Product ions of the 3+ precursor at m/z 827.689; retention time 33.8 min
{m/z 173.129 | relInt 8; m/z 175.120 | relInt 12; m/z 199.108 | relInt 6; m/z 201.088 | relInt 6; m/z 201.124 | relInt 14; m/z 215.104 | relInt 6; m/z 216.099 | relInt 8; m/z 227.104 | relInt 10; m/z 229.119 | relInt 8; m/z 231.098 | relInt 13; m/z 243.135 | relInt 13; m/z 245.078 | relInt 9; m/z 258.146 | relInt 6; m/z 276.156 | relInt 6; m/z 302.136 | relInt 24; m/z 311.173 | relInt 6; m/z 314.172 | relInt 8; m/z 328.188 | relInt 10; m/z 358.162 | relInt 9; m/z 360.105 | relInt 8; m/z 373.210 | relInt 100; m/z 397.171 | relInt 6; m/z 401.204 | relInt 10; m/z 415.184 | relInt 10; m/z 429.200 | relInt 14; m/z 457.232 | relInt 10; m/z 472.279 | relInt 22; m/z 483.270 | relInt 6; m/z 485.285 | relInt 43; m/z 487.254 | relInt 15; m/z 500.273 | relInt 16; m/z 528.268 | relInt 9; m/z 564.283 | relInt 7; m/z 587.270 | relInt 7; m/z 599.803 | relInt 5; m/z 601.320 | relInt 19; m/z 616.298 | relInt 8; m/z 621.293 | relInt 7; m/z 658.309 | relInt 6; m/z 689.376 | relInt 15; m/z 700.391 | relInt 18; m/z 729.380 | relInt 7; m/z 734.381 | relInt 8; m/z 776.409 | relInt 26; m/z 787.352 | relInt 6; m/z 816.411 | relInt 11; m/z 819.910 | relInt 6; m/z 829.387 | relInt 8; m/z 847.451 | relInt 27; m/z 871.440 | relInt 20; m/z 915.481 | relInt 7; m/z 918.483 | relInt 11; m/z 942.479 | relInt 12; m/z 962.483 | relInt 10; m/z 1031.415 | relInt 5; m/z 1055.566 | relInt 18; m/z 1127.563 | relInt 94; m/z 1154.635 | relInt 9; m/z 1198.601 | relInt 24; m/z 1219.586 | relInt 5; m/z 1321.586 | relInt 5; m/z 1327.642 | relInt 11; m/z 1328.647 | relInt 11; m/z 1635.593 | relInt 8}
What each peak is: {"276.156": "y2 +EK", "373.210": "y3 +P", "472.279": "y4 +V", "601.320": "y5 +E", "700.391": "y6 +V", "962.483": "y8 +DF", "1321.586": "y11 +DDE", "231.098": "b2 +TE", "302.136": "b3 +A", "587.270": "b6 +LGD", "658.309": "b7 +A", "787.352": "b8 +E", "1031.415": "b10 +ED", "258.146": "y2-H2O", "314.172": "internal EAL", "360.105": "internal DED"}
Ranked matches:
- TEALGDAEEDEDDEDFVEVPEK (99%)
Explained intensity: 30%
Bond coverage: 13 of 21
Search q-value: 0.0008
Protein: UV-stimulated scaffold protein A (UVSSA, Q2YD98)
Protein positions: 393-414
Observed mass: 2480.045 Da
Apparently also in the isolation window: VDIEAPDVSLEGPEGK (2+), giving b2 215.104, b3 328.188, b4 457.232, y5 487.254, b5 528.268, y6 616.298, y7 729.380, y8 816.411, y9 915.481, y11 1127.563, y12 1198.601, y13 1327.642

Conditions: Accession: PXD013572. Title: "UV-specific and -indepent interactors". Origin (species): Homo sapiens. The sample: strain: U2OS Flp-In/T-REx; material: cells, chromatin-enriched fraction; treatment: UV-C irradiation; dose: 20 J/m2; time: 1 h after UV; medium: DMEM with 10% fetal bovine serum. Enzyme used for proteolysis: trypsin. The measurements used Q Exactive as the mass spectrometer and HCD for fragmentation.